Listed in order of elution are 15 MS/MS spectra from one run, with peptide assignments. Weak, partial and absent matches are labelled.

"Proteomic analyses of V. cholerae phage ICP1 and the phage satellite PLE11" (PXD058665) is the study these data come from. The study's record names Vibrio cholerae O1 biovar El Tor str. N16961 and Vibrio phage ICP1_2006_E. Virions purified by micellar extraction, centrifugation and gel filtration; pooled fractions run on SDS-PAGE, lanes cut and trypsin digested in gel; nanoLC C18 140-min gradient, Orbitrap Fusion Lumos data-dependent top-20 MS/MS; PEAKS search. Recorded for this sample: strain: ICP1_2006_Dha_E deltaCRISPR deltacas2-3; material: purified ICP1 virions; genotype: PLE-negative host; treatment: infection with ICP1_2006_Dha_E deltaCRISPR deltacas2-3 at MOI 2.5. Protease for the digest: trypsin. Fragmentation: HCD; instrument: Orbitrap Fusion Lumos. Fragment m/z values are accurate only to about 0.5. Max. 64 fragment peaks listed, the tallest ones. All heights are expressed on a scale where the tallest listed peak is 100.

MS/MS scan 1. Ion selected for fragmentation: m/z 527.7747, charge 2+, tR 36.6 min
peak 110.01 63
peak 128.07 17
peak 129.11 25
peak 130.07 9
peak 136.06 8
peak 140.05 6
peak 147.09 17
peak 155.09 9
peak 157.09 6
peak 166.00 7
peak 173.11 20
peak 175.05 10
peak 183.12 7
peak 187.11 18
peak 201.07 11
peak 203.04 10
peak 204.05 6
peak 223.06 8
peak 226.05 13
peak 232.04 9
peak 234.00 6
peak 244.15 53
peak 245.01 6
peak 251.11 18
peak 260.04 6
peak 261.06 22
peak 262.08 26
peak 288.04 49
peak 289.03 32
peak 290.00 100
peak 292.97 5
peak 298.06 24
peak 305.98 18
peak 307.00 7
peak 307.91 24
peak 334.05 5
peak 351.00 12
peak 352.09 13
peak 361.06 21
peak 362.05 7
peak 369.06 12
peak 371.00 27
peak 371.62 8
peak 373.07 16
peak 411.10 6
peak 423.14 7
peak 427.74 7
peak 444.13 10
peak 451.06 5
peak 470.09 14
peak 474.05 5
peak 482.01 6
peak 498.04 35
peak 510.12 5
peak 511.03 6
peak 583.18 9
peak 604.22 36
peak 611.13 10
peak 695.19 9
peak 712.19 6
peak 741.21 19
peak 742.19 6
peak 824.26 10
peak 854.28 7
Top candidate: not identified

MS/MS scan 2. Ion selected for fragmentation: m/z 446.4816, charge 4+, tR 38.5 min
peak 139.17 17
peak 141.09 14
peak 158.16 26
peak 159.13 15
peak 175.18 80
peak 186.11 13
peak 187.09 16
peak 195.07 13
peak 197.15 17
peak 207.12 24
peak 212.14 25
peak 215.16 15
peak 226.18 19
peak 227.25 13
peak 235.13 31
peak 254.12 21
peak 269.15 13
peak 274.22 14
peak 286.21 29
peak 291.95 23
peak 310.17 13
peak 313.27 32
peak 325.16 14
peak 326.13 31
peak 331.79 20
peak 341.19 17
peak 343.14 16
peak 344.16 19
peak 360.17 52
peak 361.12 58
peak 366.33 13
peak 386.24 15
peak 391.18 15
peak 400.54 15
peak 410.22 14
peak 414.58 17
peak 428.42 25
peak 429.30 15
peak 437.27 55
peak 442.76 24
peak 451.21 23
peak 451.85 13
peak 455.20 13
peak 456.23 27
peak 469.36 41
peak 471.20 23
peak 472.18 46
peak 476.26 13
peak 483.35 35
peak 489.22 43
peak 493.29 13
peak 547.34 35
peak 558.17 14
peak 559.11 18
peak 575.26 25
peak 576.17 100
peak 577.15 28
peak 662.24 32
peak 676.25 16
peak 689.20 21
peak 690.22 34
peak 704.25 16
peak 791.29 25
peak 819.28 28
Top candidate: M(ox)KDALRPHELSQGQ(deam)R
Estimated confidence: moderate
Runners-up: M(ox)KDALRPHELSQ(deam)GQR, very weak
Positional isomers that this scan does not fully resolve.
Marked peaks, taking the likeliest candidate:
175.18,y1
343.14,y3-H2O
344.16,y3-NH3
361.12,y3
366.33,b6^2+
391.18,b3
471.20,y4-H2O
472.18,y4-NH3
483.35,b8^2+
489.22,y4
575.26,b5
576.17,y5
577.15,y5 isotope
689.20,y6

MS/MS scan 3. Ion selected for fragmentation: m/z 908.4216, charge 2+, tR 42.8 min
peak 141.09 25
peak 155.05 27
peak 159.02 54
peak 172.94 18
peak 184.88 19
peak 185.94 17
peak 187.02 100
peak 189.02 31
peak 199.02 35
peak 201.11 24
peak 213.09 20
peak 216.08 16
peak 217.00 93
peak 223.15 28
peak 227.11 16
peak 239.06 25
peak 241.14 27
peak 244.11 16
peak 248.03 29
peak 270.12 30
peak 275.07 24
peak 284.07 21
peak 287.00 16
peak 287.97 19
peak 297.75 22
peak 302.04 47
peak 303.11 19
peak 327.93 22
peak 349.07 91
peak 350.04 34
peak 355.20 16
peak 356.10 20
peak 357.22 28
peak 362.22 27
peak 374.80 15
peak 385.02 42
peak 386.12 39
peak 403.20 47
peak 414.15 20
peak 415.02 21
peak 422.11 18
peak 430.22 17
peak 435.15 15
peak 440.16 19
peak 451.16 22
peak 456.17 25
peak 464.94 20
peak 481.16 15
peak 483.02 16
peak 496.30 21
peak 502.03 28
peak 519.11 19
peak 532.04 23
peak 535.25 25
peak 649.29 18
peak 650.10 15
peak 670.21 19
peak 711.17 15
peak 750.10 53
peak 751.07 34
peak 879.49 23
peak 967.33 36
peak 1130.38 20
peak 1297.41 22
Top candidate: GQ(deam)DTVGQYSETNSVTTK
Estimated confidence: very strong
Marked peaks:
159.02,a2
187.02,b2
248.03,y2
284.07,b3-H2O
302.04,b3
349.07,y3
385.02,b4-H2O
403.20,b4
430.22,y4-H2O
440.16,y8^2+
502.03,b5
535.25,y5
649.29,y6
670.21,b7-NH3
750.10,y7
879.49,y8
1297.41,y12-NH3

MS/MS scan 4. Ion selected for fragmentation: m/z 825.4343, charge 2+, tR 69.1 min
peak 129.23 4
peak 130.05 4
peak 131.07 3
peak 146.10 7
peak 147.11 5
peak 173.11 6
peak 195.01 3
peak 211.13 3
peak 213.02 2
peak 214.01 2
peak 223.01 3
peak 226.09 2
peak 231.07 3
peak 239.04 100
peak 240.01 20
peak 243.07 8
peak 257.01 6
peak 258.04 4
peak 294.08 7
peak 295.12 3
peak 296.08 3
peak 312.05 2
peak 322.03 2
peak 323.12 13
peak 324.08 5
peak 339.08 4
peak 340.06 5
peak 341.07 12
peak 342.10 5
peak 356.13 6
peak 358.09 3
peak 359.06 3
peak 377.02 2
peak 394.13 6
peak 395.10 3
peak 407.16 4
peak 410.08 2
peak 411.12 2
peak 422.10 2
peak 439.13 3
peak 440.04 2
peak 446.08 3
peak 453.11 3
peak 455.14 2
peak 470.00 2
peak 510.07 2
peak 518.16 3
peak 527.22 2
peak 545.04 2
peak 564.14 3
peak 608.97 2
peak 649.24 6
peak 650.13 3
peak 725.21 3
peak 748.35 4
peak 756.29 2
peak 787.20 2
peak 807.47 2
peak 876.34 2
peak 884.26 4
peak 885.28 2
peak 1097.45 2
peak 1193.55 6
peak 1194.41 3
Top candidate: QQTVSTQ(deam)QVNQLFK
Estimated confidence: weak
Runners-up: QQTVSTQQ(deam)VNQLFK, very weak
Positional isomers that this scan does not fully resolve.
Marked peaks, taking the likeliest candidate:
239.04,b2-H2O
257.01,b2
294.08,y2
323.12,b6^2+
340.06,b3-H2O
341.07,b3-NH3
358.09,b3
407.16,y3
439.13,b4-H2O
518.16,y4-NH3
527.22,b5-NH3
649.24,y5
650.13,y5 isotope
748.35,y6
756.29,b7-H2O
876.34,y7
884.26,b8-H2O
1097.45,b10-H2O
1193.55,y10
1194.41,y10 isotope

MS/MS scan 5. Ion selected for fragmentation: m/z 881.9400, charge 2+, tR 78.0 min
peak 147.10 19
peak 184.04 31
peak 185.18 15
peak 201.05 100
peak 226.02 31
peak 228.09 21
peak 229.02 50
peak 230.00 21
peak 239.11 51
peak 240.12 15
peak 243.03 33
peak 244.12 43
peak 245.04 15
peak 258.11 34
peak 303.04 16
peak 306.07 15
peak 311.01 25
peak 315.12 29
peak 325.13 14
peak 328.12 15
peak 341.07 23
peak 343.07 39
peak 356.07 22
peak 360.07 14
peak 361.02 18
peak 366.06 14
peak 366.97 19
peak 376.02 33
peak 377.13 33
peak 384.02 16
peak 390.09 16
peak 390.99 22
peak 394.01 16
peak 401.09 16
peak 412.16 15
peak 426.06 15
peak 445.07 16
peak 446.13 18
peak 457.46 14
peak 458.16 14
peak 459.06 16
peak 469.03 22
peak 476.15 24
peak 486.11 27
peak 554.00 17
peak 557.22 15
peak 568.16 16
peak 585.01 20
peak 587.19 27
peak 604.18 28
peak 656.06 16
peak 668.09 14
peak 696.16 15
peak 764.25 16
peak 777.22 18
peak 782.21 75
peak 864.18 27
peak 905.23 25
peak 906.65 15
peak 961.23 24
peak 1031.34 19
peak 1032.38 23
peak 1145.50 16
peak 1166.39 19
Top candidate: DLNQFLAGNGEQVTQ(deam)K
Estimated confidence: strong
Marked peaks:
147.10,y1
201.05,a2
229.02,b2
258.11,y2-H2O
315.12,a3
325.13,b3-H2O
343.07,b3
360.07,y3-NH3
377.13,y3
458.16,y4-H2O
476.15,y4
587.19,y5-NH3
604.18,y5
961.23,y9
1032.38,y10
1145.50,y11

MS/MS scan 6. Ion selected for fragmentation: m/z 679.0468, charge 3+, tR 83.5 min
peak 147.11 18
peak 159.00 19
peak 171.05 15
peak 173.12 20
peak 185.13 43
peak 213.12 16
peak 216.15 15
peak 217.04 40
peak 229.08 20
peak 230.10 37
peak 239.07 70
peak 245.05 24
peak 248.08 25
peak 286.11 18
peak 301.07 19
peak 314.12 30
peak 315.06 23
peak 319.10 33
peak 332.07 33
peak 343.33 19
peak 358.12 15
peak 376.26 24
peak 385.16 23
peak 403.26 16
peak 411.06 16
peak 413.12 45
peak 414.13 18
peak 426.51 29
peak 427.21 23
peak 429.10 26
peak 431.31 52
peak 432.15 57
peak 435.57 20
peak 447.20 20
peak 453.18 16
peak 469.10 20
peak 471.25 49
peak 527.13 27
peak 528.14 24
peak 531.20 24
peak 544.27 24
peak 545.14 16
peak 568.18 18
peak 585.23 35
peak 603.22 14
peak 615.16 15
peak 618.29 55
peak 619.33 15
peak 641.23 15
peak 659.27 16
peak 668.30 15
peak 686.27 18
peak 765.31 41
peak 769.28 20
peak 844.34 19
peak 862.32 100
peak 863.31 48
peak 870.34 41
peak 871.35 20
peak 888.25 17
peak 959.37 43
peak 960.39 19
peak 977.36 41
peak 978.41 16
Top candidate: KTGAINTTTAVN(deam)PFSVLATK
Estimated confidence: strong
Marked peaks:
147.11,y1
230.10,b2
248.08,y2
301.07,y3-H2O
319.10,y3
358.12,b4
432.15,y4
453.18,b5-H2O
471.25,b5
531.20,y5
568.18,b6-NH3
585.23,b6
618.29,y6
619.33,y6 isotope
668.30,b7-H2O
686.27,b7
765.31,y7
769.28,b8-H2O
862.32,y8
863.31,y8 isotope
870.34,b9-H2O
959.37,b10
977.36,y9
978.41,y9 isotope

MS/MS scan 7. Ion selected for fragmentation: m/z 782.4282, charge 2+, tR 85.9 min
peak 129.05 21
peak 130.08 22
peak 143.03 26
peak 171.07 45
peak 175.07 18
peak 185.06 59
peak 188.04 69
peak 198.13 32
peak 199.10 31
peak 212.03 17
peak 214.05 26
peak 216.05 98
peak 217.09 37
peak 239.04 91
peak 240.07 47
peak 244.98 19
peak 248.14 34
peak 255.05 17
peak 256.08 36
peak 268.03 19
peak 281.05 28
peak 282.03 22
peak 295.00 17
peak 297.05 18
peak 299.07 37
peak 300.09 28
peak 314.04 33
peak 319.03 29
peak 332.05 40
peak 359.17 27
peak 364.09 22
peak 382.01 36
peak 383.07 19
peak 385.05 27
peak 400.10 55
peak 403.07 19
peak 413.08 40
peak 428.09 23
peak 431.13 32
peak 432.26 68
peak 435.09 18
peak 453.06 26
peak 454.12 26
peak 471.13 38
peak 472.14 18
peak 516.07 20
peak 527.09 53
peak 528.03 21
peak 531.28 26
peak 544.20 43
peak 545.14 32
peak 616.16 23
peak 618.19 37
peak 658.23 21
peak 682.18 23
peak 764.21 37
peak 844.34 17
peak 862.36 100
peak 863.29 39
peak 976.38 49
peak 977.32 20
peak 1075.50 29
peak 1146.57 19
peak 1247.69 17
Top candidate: NTTTAVNPFSVLATK
Estimated confidence: very strong
Marked peaks:
129.05,y1-H2O
130.08,y1-NH3
188.04,a2
198.13,b2-H2O
216.05,b2
248.14,y2
299.07,b3-H2O
319.03,y3
400.10,b4-H2O
432.26,y4
471.13,b5-H2O
531.28,y5
618.19,y6
844.34,y8-H2O
862.36,y8
863.29,y8 isotope
976.38,y9
977.32,y9 isotope
1075.50,y10
1146.57,y11
1247.69,y12

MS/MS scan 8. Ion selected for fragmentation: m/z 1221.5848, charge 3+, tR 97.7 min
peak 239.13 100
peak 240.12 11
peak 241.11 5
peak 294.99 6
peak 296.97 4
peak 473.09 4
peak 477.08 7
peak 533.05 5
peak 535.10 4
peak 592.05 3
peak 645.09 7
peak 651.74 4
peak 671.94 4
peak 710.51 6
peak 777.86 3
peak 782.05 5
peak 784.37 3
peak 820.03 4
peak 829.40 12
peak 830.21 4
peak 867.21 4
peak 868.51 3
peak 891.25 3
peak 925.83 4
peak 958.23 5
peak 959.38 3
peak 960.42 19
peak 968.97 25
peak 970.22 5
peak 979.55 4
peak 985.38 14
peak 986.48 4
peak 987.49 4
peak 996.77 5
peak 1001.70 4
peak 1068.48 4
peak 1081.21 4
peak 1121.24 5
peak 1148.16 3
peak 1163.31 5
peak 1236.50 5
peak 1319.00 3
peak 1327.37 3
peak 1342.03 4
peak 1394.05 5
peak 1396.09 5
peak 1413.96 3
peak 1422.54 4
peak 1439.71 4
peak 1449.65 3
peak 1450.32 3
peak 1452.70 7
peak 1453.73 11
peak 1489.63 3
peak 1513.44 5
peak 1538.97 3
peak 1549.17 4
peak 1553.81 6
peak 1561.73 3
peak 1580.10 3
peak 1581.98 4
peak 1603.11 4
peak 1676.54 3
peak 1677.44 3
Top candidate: no confident match

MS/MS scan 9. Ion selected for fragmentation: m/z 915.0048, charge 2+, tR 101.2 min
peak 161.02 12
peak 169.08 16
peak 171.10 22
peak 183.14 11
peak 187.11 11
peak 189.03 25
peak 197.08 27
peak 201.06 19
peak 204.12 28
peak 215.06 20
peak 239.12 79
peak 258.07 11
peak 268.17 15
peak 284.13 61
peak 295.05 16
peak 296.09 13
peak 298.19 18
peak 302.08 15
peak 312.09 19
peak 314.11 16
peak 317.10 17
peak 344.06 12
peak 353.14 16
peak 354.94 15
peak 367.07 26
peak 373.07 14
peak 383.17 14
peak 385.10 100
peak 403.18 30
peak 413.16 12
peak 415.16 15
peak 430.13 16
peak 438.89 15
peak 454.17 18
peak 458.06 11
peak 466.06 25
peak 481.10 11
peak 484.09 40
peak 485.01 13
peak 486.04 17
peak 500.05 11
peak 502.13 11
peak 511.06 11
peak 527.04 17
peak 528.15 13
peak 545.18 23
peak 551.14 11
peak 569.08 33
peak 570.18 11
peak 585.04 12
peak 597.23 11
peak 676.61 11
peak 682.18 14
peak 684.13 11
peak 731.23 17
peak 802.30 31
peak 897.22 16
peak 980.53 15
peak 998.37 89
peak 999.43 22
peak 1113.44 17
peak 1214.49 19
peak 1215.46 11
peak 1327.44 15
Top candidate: STLTVLTDPVAADDLLGK
Estimated confidence: very strong
Marked peaks:
161.02,a2
189.03,b2
204.12,y2
284.13,b3-H2O
302.08,b3
317.10,y3
385.10,b4-H2O
403.18,b4
413.16,y4-NH3
430.13,y4
484.09,b5-H2O
485.01,b5-H2O isotope
502.13,b5
545.18,y5
597.23,b6-H2O
731.23,y7
802.30,y8
998.37,y10
999.43,y10 isotope
1113.44,y11
1214.49,y12
1215.46,y12 isotope

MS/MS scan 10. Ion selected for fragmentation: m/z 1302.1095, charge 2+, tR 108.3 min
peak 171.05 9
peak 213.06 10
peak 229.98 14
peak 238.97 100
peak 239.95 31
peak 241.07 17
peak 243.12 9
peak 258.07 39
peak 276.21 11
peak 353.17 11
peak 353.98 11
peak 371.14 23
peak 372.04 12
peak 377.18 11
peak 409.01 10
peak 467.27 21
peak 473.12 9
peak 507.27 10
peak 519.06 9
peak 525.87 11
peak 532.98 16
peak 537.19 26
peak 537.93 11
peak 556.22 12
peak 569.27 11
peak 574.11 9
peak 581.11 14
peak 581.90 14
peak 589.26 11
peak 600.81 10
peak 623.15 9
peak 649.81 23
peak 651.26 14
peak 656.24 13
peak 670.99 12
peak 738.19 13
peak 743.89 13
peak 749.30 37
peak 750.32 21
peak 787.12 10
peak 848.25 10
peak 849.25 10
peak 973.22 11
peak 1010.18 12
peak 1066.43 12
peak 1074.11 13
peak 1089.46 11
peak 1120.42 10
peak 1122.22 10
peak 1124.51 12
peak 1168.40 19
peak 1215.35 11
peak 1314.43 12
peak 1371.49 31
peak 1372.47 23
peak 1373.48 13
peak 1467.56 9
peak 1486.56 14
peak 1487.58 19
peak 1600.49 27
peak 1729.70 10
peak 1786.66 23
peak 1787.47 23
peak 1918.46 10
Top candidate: QEIIDSMGENN(deam)GFTSMVVLC(cam)TTR
Estimated confidence: moderate
Marked peaks:
229.98,a2
258.07,b2
276.21,y2
353.17,b3-H2O
353.98,b3-NH3
371.14,b3
377.18,y3
467.27,b4-NH3
519.06,y4-H2O
537.19,y4
581.11,b5-H2O
743.89,y13^2+
749.30,y6
750.32,y6 isotope
848.25,y7
1066.43,y9
1089.46,a10
1215.35,b11-NH3
1314.43,y11
1371.49,y12
1372.47,y12 isotope
1486.56,y13
1600.49,y14
1729.70,y15
1786.66,y16
1787.47,y16 isotope

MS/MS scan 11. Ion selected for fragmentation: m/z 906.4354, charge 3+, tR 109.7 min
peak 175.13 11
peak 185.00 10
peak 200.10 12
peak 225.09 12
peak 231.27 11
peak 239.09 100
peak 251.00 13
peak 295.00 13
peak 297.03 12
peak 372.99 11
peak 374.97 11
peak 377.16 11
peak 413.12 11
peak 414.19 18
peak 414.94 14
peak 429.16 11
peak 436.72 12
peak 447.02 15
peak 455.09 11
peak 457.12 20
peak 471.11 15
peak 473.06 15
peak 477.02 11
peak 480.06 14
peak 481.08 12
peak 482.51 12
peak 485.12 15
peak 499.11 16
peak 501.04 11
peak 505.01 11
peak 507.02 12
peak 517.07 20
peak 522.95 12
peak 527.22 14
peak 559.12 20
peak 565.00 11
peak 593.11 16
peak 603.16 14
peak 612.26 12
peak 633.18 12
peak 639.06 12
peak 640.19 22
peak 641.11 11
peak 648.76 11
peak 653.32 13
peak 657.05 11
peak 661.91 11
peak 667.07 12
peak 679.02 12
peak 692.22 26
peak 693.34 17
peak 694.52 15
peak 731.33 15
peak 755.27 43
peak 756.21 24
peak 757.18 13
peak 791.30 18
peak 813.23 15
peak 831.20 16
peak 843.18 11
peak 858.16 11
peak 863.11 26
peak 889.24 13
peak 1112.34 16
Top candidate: RQEIIDSMGENNGFTSM(ox)VVLCTTR
Estimated confidence: weak
Runners-up: RQEIIDSM(ox)GENNGFTSMVVLCTTR, very weak
Positional isomers that this scan does not fully resolve.
Marked peaks, taking the likeliest candidate:
175.13,y1
377.16,y3
414.19,b3
480.06,y4
527.22,b4
593.11,y5
640.19,b5
641.11,b5 isotope
692.22,y6
755.27,b6
756.21,b6 isotope
791.30,y7

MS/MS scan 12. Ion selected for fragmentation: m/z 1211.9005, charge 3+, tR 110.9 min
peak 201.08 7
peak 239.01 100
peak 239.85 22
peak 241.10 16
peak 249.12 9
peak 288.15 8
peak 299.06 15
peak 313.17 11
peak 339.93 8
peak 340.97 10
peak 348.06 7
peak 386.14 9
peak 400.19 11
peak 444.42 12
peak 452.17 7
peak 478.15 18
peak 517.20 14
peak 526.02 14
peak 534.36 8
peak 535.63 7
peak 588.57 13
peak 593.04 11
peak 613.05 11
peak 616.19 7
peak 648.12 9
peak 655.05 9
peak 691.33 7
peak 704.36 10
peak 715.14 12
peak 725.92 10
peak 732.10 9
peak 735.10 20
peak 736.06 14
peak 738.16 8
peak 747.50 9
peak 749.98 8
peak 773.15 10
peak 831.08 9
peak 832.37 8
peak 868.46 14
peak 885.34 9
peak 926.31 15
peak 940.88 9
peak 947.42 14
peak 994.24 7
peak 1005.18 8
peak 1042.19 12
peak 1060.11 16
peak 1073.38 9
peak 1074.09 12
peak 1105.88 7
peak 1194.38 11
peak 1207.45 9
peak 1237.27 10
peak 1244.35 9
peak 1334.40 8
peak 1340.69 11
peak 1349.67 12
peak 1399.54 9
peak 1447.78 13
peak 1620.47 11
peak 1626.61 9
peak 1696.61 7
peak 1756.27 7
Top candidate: M(ox)TSGGDDFKNTGATLYYDETVSEADIIKDMATR as its M+2 isotope
Estimated confidence: strong
Marked peaks:
249.12,b2
478.15,y4
535.63,b10^2+
593.04,y5
947.42,y8
1042.19,b19^2+
1349.67,y12
1399.54,b14 or b26^2+
1620.47,y29^2+

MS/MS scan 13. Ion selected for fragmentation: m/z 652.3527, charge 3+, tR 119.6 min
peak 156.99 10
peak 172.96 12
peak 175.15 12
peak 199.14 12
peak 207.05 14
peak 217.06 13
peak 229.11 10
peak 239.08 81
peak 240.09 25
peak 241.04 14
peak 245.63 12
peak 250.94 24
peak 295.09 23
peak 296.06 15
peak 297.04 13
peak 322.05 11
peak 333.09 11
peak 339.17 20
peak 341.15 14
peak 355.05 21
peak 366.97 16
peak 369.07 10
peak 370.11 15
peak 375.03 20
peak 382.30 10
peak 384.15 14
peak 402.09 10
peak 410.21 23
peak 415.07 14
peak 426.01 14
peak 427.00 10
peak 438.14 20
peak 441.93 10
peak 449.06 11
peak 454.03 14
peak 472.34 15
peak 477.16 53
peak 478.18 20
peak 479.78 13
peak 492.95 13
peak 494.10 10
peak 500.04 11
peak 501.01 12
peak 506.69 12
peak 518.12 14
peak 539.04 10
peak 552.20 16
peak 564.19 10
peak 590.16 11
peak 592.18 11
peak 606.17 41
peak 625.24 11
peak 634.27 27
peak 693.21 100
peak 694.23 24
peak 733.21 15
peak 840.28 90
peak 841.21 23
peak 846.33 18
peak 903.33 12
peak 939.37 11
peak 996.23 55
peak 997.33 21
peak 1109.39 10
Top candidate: SKNFLE(me)LLGVFSESNTR
Estimated confidence: strong
Marked peaks:
156.99,y1-H2O
175.15,y1
239.08,b4^2+ or y4^2+
477.16,y4 or b4
590.16,b5
606.17,y5
693.21,y6
694.23,y6 isotope
733.21,b6
840.28,y7
841.21,y7 isotope
846.33,b7
939.37,y8
996.23,y9
997.33,y9 isotope
1109.39,y10

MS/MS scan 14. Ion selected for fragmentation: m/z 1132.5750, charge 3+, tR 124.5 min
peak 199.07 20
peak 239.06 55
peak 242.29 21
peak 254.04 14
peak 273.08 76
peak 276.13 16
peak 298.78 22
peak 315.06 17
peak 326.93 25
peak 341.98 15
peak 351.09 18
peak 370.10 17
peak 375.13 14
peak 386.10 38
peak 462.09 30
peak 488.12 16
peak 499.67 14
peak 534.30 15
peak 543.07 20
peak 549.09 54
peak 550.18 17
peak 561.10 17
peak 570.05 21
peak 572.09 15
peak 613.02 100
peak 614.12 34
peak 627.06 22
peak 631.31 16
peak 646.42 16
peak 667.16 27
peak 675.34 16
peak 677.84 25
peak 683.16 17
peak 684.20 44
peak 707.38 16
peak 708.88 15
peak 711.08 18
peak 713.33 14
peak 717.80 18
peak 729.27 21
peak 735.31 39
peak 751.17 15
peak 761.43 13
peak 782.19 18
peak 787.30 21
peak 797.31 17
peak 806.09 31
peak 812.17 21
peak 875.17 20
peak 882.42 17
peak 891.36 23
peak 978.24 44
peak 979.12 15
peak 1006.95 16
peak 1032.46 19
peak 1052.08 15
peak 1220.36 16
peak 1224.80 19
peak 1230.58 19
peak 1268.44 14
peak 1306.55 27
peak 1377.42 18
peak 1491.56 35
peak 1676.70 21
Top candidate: SGQIIFNDPLGSTGSFVALNASLQSGVGESWEK
Estimated confidence: strong
Marked peaks:
273.08,b3
276.13,y2
386.10,b4
462.09,y3
549.09,y4
550.18,y4 isotope
646.42,b6
735.31,y6
875.17,b8
891.36,y8
978.24,y9
979.12,y9 isotope
1306.55,y12
1377.42,y13
1491.56,y14

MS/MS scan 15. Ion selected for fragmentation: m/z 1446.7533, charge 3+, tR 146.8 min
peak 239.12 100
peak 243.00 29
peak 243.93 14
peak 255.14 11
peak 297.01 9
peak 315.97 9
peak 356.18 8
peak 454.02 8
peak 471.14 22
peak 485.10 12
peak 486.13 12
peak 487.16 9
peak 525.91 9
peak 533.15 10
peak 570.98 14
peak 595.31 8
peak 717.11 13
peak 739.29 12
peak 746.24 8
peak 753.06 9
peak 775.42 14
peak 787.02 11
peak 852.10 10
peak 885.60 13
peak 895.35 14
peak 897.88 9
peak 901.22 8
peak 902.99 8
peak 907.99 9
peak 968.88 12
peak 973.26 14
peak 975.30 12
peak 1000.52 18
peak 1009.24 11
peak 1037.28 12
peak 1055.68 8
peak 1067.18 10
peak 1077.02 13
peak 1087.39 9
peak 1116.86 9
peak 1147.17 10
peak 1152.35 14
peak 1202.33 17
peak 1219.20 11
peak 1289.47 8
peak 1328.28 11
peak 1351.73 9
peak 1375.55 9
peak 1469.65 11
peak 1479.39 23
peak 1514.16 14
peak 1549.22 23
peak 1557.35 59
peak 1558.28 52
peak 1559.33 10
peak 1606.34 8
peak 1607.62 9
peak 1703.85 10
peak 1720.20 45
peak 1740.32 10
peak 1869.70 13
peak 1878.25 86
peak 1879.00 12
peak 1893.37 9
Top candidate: unassigned